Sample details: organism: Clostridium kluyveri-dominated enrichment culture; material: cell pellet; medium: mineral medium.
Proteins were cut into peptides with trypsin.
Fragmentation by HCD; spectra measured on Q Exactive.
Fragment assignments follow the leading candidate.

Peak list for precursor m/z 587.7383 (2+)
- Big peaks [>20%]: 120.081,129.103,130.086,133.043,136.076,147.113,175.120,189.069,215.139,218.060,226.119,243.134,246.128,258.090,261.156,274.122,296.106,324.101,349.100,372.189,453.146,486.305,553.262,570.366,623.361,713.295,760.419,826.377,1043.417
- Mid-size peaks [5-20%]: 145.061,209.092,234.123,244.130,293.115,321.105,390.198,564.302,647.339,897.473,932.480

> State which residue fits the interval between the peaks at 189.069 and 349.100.
Gap: 160.031 | Match: cysteine (C) with carbamidomethylation | Residue mass: 160.031

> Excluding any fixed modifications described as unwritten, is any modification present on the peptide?
Yep: carbamidomethylation on C3 and carbamidomethylation on C5.

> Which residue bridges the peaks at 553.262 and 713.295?
Observed 160.033, residue mass 160.031, matched to cysteine (C) with carbamidomethylation.

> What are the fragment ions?
y1 at 147.11, y2 at 261.16, y3 at 390.20, y4 at 553.26, y5 at 713.30, y6 at 826.38, b2 at 189.07, b3 at 349.10, y1-H2O at 129.10, y1-NH3 at 130.09, y2-NH3 at 244.13, y3-H2O at 372.19, a3 at 321.11, C[+57.0215]YE internal at 453.15, immonium C(cam) at 133.04, immonium Y at 136.08

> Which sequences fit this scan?
MGC[+57.0215]IC[+57.0215]YENK
Estimated confidence: 0.99
Other possibilities: none

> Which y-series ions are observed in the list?
y1, y2, y3, y4, y5 and y6.